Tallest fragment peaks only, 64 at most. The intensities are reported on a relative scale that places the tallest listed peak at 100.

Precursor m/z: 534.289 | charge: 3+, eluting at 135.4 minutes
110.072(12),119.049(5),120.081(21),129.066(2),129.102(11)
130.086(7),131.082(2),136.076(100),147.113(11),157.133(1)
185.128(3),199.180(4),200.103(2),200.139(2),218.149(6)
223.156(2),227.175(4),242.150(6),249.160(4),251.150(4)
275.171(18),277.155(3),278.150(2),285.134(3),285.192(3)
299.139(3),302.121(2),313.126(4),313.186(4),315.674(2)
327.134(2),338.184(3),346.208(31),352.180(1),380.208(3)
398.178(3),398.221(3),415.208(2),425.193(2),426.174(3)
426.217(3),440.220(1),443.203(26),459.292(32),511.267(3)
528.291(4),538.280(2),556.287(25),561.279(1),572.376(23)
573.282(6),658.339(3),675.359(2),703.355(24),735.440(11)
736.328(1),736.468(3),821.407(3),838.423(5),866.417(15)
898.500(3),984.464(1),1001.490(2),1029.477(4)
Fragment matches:
147.113,y1 +K
218.149,y2 +A
275.171,y3 +G
346.208,y4 +A
459.292,y5 +L
572.376,y6 +L
735.440,y7 +Y
898.500,y8 +Y
443.203,b3 +TFH(cam)
556.287,b4 +I
703.355,b5 +F
352.180,b5(2+)
866.417,b6 +Y
1029.477,b7 +Y
129.102,y1-H2O
130.086,y1-NH3
200.139,y2-H2O
425.193,b3-H2O
538.280,b4-H2O
415.208,a3
528.291,a4
675.359,a5
838.423,a6
1001.490,a7
129.066,int AG
157.133,int LA-CO
185.128,int LA
199.180,int LL-CO
200.103,int AGA
227.175,int LL
242.150,int LAG
249.160,int YL-CO
277.155,int YL
299.139,int YY-CO
313.186,int LAGA
327.134,int YY
440.220,int YYL
110.072,imm. H
120.081,imm. F
136.076,imm. Y
Top candidate: TFH(cam)IFYYLLAGAK, 0.35; (cam)-TFHIFYYLLAGAK, 0.35
Localization is not certain.

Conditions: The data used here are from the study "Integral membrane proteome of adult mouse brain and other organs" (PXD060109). The sample under study is from Mus musculus. Experimental condition: genotype: wild type; material: bladder; extract: integral membrane fraction (carbonate-extracted); time: adult. The peptides come from proteins digested with trypsin.